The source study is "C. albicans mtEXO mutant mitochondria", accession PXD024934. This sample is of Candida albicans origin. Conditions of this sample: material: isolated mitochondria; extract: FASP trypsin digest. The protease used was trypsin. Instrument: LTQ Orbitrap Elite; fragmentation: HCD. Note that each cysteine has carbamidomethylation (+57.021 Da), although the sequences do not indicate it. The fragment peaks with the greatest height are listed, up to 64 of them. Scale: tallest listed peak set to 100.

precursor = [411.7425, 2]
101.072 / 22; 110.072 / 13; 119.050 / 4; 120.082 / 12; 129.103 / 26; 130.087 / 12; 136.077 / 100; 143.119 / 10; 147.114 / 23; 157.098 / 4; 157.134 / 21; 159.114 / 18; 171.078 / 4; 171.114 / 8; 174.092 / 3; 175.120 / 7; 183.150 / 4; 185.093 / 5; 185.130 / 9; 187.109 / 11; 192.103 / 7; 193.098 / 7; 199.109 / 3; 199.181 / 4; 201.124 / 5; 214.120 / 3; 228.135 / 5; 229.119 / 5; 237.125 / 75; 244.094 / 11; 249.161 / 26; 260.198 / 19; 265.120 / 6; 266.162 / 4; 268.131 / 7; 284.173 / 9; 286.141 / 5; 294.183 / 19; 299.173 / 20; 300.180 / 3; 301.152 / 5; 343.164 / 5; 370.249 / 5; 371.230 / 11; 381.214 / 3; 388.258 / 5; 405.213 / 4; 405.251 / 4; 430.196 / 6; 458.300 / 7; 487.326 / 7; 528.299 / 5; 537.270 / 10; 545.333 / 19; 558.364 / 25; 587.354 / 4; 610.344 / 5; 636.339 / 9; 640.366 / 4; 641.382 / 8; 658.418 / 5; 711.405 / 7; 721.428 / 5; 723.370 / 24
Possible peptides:
- TYAVQLK (almost certain, 99%)
Formula: C38H63N9O11
Mass error: +7.0 ppm
Intensity explained: 48%
Protein: TOG domain-containing protein (CAALFM_C108110WA, A0A1D8PEA9)
Location: 688-694
Annotation: {"y1+": 147.114, "y2+": 260.198, "y3+": 388.258, "y4+": 487.326, "y5+": 558.364, "y6+": 721.428, "b2+": 265.120, "y1-H2O+": 129.103, "y1-NH3+": 130.087, "y3-H2O+": 370.249, "y3-NH3+": 371.230, "a2+": 237.125, "AVQ internal": 299.173, "imm Q": 101.072, "imm Y": 136.077}